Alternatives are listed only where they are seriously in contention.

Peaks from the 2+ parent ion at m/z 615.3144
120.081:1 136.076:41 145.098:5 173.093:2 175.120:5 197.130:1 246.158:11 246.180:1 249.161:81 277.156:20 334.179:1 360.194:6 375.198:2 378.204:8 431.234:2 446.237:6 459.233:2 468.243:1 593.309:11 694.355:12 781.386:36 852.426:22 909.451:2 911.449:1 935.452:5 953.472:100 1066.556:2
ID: YITASTFAQ[Deamidated]AR - high
Share of listed intensity explained: 96%
Measured neutral mass: 1228.614 Da
Stretches of unproven order: none
Assignments:
  120.081 imm F
  136.076 imm Y
  145.098 int(TA-CO)
  173.093 int(TA)
  175.120 y1
  246.158 y2
  249.161 a2
  277.156 b2
  360.194 b3-H2O
  375.198 y3
  378.204 b3
  431.234 b4-H2O
  446.237 y4
  593.309 y5
  694.355 y6
  781.386 y7
  852.426 y8
  953.472 y9
  1066.556 y10

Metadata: organism=Homo sapiens. Proteins were subjected to digestion with trypsin. Fragmentation technique: HCD.